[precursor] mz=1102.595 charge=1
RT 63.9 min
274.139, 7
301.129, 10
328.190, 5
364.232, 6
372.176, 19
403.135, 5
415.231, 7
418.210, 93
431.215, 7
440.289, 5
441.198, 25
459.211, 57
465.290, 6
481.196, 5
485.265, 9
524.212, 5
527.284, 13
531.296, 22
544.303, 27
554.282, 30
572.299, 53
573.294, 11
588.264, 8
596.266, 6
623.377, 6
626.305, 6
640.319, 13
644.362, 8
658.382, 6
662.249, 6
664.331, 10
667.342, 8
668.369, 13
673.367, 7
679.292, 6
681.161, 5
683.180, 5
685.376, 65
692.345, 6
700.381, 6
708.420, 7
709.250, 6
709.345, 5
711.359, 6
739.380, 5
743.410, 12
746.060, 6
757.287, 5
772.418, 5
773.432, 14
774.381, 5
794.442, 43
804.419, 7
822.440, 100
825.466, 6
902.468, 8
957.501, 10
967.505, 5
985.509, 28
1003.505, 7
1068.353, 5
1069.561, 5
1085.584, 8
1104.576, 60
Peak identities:
418.210,y3 +HYV
531.296,y4 +L
773.432,y6 +EL
902.468,y7 +E
459.211,b4
572.299,b5 +L
685.376,b6 +L
822.440,b7 +H
985.509,b8 +Y
441.198,b4-H2O
554.282,b5-H2O
804.419,b7-H2O
967.505,b8-H2O
431.215,a4
544.303,a5
794.442,a7
957.501,a8
301.129,internal-HY
364.232,internal-LLH
372.176,internal-LEE
485.265,internal-LEEL
573.294,b5 isotope
Proposed peptide: SLEELLHYV
Est. probability: 99%
Modifications: none; Chemical formula: C51H79N11O16; Monoisotopic mass: 1101.5706 Da; Bonds covered: 7 of 8; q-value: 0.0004; Measured neutral mass: 1101.588 Da

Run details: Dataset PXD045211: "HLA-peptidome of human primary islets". Sample origin: Homo sapiens. Experimental condition: material: pancreatic islets; clinical group: non-diabetic donor; treatment: none (untreated); extract: HLA class I-bound peptides (W6/32 immunoprecipitation). The workflow contained no protease digestion step. The instrument in this experiment was timsTOF SCP.